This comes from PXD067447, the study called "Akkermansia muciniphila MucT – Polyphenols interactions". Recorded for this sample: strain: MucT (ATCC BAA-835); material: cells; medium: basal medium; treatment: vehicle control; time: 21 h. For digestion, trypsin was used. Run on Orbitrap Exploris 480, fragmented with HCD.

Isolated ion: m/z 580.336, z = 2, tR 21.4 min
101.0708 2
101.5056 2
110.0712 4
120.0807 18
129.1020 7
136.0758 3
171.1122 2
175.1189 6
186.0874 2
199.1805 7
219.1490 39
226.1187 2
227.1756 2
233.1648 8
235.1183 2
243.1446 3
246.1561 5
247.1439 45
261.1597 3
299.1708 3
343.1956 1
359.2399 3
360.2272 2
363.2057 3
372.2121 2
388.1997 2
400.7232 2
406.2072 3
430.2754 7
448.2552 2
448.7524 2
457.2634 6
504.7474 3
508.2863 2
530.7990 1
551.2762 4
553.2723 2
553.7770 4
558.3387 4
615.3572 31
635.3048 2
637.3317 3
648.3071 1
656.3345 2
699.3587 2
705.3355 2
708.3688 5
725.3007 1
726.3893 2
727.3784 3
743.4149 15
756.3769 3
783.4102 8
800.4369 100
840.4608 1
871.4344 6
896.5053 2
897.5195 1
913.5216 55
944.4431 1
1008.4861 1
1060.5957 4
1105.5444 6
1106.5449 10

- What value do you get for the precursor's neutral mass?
  Neutral mass = 2 × (m/z − 1.00728) = 1158.657 Da.

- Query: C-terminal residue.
  R (arginine).

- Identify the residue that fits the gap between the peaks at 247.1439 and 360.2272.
  The spacing of 113.0833 matches leucine or isoleucine (L/I), whose residue mass is 113.0841.

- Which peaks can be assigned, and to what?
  {"175.1189": "y1 +R", "246.1561": "y2 +A", "359.2399": "y3 +I", "430.2754": "y4 +A", "558.3387": "y5 +Q", "615.3572": "y6 +G", "743.4149": "y7 +Q", "372.2121": "y7++", "800.4369": "y8 +G", "400.7232": "y8++", "913.5216": "y9 +I", "457.2634": "y9++", "1060.5957": "y10 +F", "530.7990": "y10++", "247.1439": "b2 +VF", "360.2272": "b3 +I", "726.3893": "y7-NH3", "448.7524": "y9-NH3++", "783.4102": "b8-H2O", "896.5053": "b9-H2O", "219.1490": "a2", "171.1122": "internal-IG", "186.0874": "internal-GQ", "233.1648": "internal-FI-CO", "261.1597": "internal-FI", "299.1708": "internal-IGQ", "101.0708": "imm. Q", "120.0807": "imm. F"}

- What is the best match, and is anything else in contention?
  VFIGQGQAIAR (0.90)
Looks chimeric with: LLNKYPHYAEAYVR/3 at m/z 579.64, with b2 227.1756, y4 508.2863, y5 637.3317, y6 708.3688, y7 871.4344, y8 1008.4861, y9 1105.5444